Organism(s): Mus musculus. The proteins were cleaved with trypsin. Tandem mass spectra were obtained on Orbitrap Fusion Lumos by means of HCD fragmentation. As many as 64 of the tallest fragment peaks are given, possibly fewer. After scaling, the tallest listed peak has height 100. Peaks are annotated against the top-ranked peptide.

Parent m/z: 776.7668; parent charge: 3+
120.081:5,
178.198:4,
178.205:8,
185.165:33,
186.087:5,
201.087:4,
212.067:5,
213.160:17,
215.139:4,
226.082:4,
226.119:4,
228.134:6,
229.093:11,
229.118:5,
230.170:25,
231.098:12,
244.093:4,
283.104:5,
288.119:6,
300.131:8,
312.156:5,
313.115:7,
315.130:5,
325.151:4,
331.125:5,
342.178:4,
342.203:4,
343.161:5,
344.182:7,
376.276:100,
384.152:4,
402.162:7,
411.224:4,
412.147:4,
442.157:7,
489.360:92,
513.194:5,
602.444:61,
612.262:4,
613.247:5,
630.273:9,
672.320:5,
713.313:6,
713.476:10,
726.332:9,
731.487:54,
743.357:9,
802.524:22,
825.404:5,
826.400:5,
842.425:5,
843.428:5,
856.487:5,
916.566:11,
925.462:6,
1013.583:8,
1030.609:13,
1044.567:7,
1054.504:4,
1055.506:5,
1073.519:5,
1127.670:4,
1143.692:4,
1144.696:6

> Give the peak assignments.
376.276: y1; 489.360: y2; 602.444: y3; 731.487: y4; 802.524: y5; 916.566: y6; 1030.609: y7; 1143.692: y8; 213.160: b2; 342.203: b3; 672.320: b6; 743.357: b7; 842.425: b8; 713.476: y4-18; 1013.583: y7-17; 726.332: b7-17; 825.404: b8-17; 925.462: b9-18; 1054.504: b10-18; 185.165: a2; 186.087: internal NA; 201.087: internal EA; 226.082: internal EN-18; 228.134: internal LN; 229.093: internal NN; 229.118: internal VE; 231.098: internal TE; 244.093: internal EN; 288.119: internal SEA; 300.131: internal NNA; 313.115: internal ENS-18; 315.130: internal NAE; 325.151: internal VEN-18; 331.125: internal ENS; 342.178: internal LNN; 343.161: internal VEN; 344.182: internal TEI; 402.162: internal NSEA; 230.170: whole tag; 843.428: b8 13C; 1055.506: b10-18 13C; 1144.696: y8 13C

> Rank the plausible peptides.
IVENSEAVTEILNNAELLK(+229.16), almost certain, 99%